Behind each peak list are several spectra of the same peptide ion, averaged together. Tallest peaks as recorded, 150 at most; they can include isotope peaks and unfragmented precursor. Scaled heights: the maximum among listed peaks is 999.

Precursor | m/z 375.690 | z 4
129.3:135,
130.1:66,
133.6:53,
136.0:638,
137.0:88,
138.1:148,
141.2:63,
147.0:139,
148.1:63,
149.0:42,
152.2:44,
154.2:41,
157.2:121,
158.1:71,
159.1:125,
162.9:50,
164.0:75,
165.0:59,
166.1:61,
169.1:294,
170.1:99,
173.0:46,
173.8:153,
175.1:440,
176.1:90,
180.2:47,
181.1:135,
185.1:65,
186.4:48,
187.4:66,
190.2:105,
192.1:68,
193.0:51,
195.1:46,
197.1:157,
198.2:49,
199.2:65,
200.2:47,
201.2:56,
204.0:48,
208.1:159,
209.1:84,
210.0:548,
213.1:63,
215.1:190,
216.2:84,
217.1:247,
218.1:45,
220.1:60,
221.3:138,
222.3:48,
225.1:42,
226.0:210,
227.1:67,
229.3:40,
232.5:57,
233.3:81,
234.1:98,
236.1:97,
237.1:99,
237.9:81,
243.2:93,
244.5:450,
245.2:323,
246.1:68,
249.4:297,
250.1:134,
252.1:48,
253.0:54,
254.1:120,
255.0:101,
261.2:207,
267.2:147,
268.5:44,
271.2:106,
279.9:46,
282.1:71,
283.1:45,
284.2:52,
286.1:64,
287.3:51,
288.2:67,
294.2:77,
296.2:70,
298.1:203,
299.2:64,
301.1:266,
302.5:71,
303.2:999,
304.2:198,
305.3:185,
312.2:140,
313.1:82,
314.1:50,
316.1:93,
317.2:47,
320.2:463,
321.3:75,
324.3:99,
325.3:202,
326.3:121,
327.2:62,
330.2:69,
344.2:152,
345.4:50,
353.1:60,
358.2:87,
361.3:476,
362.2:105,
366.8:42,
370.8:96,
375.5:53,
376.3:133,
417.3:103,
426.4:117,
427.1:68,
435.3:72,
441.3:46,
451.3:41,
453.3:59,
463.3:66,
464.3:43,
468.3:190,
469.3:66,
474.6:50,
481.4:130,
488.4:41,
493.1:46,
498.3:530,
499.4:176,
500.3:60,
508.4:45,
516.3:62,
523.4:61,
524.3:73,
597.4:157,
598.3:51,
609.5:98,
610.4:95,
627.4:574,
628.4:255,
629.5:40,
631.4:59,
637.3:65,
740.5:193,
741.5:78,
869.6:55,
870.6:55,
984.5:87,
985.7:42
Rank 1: YRPVDEIEHWR
Conf.: high, 99%
Alternatives: none found
Mods: none
Calculated monoisotopic mass: 1498.7317 Da
Matched intensity: 31%
Order taken from the database: Y1-R2
Explained peaks: 175.1 (y1), 361.3 (y2), 498.3 (y3), 627.4 (y4), 740.5 (y5), 370.8 (y5 2+), 869.6 (y6), 984.5 (y7), 320.2 (b2), 417.3 (b3), 516.3 (b4), 631.4 (b5), 157.2 (y1-H2O), 344.2 (y2-NH3), 303.2 (b2-NH3), 136.0 (immonium Y), 159.1 (immonium W), 362.2 (y2 M+1), 628.4 (y4 M+1), 741.5 (y5 M+1), 985.7 (y7 M+1)

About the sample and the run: The sample is from Zea mays. Fragmentation mode: HCD. Fragments were measured at unit resolution, so match them within 0.5 m/z.